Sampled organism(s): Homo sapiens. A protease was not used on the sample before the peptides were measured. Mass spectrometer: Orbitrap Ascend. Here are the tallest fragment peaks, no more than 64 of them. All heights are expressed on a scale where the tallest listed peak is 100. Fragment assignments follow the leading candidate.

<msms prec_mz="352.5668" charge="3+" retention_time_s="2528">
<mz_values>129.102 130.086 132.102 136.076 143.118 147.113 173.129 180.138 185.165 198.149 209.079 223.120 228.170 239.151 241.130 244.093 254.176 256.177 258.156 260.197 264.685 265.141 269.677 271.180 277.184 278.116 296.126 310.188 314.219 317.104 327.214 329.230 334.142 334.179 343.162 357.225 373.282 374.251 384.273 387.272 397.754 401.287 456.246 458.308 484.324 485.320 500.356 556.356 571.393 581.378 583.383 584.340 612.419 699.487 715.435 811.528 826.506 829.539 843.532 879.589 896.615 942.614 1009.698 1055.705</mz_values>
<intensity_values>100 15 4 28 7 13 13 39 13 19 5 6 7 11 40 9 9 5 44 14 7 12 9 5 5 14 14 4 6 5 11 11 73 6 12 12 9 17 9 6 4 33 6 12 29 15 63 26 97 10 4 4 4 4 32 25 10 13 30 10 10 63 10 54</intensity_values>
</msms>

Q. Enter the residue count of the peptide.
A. 9 residues long.

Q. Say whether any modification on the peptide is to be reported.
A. No modification to report.

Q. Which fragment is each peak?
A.
m/z 129.102: y1-H2O
m/z 130.086: y1-NH3
m/z 147.113: y1
m/z 185.165: a2
m/z 239.151: y6 3+
m/z 260.197: y2
m/z 373.282: y3
m/z 583.383: y5-NH3
m/z 584.340: b5
m/z 715.435: y6
m/z 826.506: y7-NH3
m/z 843.532: y7

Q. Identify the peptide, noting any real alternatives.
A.
#1 LVKDQVILK, probability 99%
Further peaks fit a co-eluting peptide: TRVKAVRIL [z=3] - y1 132.102, b2 258.156, b3 357.225, y3 401.287, b4 485.320, y4 500.356, b5 556.356, y5 571.393, y6 699.487, b7 811.528